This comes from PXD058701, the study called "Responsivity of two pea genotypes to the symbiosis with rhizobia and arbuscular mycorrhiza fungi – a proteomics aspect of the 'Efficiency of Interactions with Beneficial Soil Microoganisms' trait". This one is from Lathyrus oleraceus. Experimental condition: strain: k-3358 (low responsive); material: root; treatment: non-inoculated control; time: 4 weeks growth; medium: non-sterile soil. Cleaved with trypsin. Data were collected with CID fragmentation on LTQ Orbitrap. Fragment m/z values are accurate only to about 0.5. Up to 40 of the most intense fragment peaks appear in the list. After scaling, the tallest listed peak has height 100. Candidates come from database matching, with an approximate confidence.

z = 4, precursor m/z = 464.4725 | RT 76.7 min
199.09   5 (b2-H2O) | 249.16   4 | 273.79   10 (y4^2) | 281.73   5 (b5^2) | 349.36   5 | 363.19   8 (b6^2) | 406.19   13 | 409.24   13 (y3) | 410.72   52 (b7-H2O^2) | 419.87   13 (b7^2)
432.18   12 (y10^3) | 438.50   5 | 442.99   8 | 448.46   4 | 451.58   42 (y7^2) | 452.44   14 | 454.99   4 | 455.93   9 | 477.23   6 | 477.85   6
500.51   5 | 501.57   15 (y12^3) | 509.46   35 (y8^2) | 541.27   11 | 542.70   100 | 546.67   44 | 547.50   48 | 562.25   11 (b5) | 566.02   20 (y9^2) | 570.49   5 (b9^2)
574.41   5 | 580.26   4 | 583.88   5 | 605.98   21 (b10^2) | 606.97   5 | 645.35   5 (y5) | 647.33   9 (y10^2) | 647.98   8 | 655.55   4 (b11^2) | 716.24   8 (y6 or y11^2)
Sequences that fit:
#1 SEHAHYLDWAVHSFR (confident)
Formula: C85H115N25O23
Error: +0.6 ppm
Backbone bonds with an ion: 9 of 14
Protein match: 5-methyltetrahydropteroyltriglutamate--homocysteine S-methyltransferase (KIW84_032937, A0A068LJH6)
Organism: Pisum sativum
Observed mass: 1853.861 Da
Residues whose order the peaks leave open: S1-H3, A4-H5, S13-R15